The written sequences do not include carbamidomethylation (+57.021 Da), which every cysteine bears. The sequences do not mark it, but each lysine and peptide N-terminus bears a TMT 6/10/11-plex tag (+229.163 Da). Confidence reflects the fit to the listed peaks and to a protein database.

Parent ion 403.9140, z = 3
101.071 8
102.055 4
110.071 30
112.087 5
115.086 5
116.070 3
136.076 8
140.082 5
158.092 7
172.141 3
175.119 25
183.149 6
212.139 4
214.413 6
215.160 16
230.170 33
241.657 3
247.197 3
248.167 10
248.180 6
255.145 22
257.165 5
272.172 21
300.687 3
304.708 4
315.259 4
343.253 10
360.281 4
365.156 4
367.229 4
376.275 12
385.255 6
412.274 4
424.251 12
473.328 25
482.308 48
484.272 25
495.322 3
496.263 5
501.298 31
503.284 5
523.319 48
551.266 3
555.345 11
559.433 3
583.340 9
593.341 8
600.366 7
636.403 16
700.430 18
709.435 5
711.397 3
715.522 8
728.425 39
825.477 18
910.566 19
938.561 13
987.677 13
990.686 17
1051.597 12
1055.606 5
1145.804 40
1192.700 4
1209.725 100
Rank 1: RDVQPLPR (0.99)
PTMs: only the fixed ones | Cleavages seen: 6 of 7 | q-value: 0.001 | Source protein: Ankyrin repeat domain-containing protein SOWAHC (SOWAHC, Q53LP3) | Organism: Homo sapiens | Precursor neutral mass: 1208.720 Da | Residues whose order the peaks leave open: R1-D2
Identified fragments: 101.071 -> imm(Q) | 112.087 -> imm(R-NH3) | 158.092 -> y1-NH3 | 175.119 -> y1 | 230.170 -> whole tag | 241.657 -> y4 2+ | 255.145 -> y2-NH3 | 272.172 -> y2 | 300.687 -> b3 2+ | 385.255 -> y3 | 482.308 -> y4 | 484.272 -> b2-NH3 | 501.298 -> b2 | 583.340 -> b3-NH3 | 593.341 -> y5-NH3 | 600.366 -> b3 | 700.430 -> a4 | 709.435 -> y6 | 711.397 -> b4-NH3 | 728.425 -> b4 | 825.477 -> b5 | 910.566 -> a6 | 938.561 -> b6 | 1209.725 -> prec

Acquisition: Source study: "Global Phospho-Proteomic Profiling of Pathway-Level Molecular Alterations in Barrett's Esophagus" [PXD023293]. Sampled organism(s): Homo sapiens. Conditions of this sample: material: esophageal biopsy; multiplexed: Barrett's esophagus, paired adjacent normal and non-Barrett's control biopsies. Proteolytic enzyme: trypsin. The experiment used Q Exactive HF-X as its mass spectrometer. Fragment peaks have been charge-reduced to 1+ wherever their charge could be determined.